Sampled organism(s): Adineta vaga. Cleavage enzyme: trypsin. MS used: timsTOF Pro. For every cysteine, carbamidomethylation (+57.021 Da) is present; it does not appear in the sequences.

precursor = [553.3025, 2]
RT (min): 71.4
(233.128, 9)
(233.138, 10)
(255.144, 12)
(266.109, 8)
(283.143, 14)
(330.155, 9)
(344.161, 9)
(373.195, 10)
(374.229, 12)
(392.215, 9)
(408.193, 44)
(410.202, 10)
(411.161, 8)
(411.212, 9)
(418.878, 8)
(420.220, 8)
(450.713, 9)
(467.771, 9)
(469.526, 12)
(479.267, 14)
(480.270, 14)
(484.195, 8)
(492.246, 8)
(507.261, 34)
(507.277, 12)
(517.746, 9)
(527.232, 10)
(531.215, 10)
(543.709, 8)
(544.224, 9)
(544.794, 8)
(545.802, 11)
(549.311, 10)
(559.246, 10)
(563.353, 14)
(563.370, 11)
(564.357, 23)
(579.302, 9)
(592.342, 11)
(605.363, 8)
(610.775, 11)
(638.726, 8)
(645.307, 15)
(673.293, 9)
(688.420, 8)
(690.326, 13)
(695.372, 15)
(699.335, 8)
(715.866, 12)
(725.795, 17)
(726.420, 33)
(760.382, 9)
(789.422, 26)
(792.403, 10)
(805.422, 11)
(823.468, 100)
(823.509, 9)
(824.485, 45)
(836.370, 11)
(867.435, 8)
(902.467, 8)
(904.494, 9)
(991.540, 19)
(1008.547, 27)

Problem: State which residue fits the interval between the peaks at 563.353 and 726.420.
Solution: Taking the difference yields 163.067, in agreement with tyrosine (Y), residue mass 163.063.

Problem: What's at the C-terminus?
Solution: Lysine, written K.

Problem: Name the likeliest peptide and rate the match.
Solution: PGQPYFVLGK
Estimated confidence: almost certain

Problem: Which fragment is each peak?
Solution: y5+ at 563.353; y6+ +Y at 726.420; y7+ +P at 823.468; y9+ +GQ at 1008.547; b3+ +PGQ at 283.143; b6+ +PYF at 690.326; b8+ +VL at 902.467; y9-NH3+ at 991.540; b3-NH3+ at 266.109; b6-NH3+ at 673.293; a3+ at 255.144; precursor-NH3++ at 544.794; internal PYF at 408.193; internal PYFV at 507.261

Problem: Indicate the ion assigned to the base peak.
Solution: The m/z 823.468 peak is y7+, meaning the last 7 residues (PYFVLGK), charge 1+.

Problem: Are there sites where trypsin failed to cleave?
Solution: None were missed.